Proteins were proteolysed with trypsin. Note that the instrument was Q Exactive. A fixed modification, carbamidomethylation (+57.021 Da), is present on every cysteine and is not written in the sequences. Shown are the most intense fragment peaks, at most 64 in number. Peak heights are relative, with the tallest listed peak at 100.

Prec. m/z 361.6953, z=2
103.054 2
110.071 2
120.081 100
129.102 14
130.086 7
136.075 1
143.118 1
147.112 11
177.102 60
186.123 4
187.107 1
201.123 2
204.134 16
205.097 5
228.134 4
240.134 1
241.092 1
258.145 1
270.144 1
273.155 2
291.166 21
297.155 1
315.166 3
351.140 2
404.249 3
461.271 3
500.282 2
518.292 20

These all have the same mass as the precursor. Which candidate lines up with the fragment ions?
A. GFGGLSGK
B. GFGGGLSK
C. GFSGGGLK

Final answer: A, GFGGLSGK. Totals of matched b and y ions: 7 for A, 5 for B and 3 for C.

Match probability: 99%
Ion assignments:
F immonium: 120.081
y_1-H2O: 129.102
y_1-NH3: 130.086
y_1: 147.112
a_2: 177.102
y_2-H2O: 186.123
y_2-NH3: 187.107
int. LS: 201.123
y_2: 204.134
b_2: 205.097
int. GGL: 228.134
int. GLS-H2O: 240.134
int. GLS: 258.145
y_3-H2O: 273.155
y_3: 291.166
int. GGLS: 315.166
y_4: 404.249
y_5: 461.271
y_6-H2O: 500.282
y_6: 518.292